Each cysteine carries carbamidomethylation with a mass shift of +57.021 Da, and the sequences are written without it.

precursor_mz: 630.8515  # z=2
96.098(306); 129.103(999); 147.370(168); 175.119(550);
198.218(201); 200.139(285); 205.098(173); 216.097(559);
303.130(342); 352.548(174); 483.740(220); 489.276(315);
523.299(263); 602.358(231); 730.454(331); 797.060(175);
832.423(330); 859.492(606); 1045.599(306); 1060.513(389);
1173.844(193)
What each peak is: y1 +R 175.119 | y4 +NSL 489.276 | y5 +I 602.358 | y6 +K 730.454 | y7 +E 859.492 | y9 +SV 1045.599 | y9^2 523.299 | b2 +TN 216.097 | b3 +S 303.130
Candidate: TNSVEKINSLR
Estimated probability: 0.99
Close rivals: -
PTMs: none
Calculated monoisotopic mass: 1259.6834 Da
Precursor mass error: +4.0 ppm
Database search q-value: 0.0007
Protein match: Pyruvate kinase (ASPBRDRAFT_29814, A0A1L9UMT3)
Location: 45-55
Species: Aspergillus brasiliensis
Neutral mass: 1259.688 Da

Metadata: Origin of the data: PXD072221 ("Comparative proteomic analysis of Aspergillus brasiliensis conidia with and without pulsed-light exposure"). The specimen is from Aspergillus brasiliensis CBS 101740. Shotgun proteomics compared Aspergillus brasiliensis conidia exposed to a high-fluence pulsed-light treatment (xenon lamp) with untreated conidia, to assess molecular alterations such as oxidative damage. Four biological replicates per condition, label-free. Recorded for this sample: strain: CBS 101740; material: conidia; treatment: untreated control; dose: 0 J/cm2. The peptides come from proteins digested with trypsin. These spectra were measured on Q Exactive HF.